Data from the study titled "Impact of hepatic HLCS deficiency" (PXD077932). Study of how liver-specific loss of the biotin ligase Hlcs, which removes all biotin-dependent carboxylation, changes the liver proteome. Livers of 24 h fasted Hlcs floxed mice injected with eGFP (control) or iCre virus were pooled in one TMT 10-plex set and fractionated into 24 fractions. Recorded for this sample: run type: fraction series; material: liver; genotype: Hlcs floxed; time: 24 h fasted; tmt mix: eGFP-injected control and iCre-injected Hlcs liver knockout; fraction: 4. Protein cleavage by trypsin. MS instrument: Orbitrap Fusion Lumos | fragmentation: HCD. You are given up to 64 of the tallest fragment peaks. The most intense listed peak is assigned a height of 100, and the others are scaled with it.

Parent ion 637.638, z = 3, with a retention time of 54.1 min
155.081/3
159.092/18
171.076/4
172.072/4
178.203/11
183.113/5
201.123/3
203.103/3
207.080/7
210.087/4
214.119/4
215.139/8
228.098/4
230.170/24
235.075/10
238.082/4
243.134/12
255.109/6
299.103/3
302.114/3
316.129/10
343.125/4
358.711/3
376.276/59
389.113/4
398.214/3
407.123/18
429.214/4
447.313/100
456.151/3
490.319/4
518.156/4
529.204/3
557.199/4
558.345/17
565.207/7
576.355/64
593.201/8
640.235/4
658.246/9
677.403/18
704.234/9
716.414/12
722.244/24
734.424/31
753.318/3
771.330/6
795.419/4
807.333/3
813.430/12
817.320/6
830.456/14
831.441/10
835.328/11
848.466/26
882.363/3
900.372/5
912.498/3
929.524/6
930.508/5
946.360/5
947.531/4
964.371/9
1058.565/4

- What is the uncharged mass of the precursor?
  1909.892 Da, found by subtracting 1.00728 from the m/z and multiplying the difference by 3.

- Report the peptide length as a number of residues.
  It contains 15 residues.

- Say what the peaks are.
  159.09 is imm(W), 171.08 is b2-CH4SO, 172.07 is int(NG), 207.08 is a2, 214.12 is int(VN), 215.14 is int(EL-CO), 228.10 is b3-CH4SO, 230.17 is whole tag, 235.08 is b2, 243.13 is int(EL), 302.11 is int(DW), 316.13 is int(WE), 343.13 is b4-CH4SO, 358.71 is y5-H2O^2, 376.28 is y1, 389.11 is b4-H2O, 407.12 is b4, 429.21 is int(WEL), 447.31 is y2, 529.20 is b5-CH4SO, 558.35 is y3-H2O, 565.21 is a5, 576.36 is y3, 593.20 is b5, 658.25 is b6-CH4SO, 677.40 is y4, 704.23 is b6-H2O, 716.41 is y5-H2O, 722.24 is b6, 734.42 is y5, 771.33 is b7-CH4SO, 807.33 is a7, 817.32 is b7-H2O, 830.46 is y6-H2O, 831.44 is y6-NH3, 835.33 is b7, 848.47 is y6, 900.37 is b8-CH4SO, 929.52 is y7-H2O, 930.51 is y7-NH3, 946.36 is b8-H2O, 947.53 is y7, 964.37 is b8, 1058.57 is y8-H2O

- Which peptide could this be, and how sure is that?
  M(+15.99)SGDWELEVNGTEAK(+229.16)
P(correct): 99%

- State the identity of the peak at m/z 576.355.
  The m/z 576.355 peak is y3, meaning the last 3 residues (EAK), charge 1+.

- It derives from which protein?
  Complement component 1 Q subcomponent-binding protein, mitochondrial (C1qbp, O35658), residues 102 to 116.

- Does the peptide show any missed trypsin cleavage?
  Zero.

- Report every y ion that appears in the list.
  y1, y2, y3, y4, y5, y6 and y7.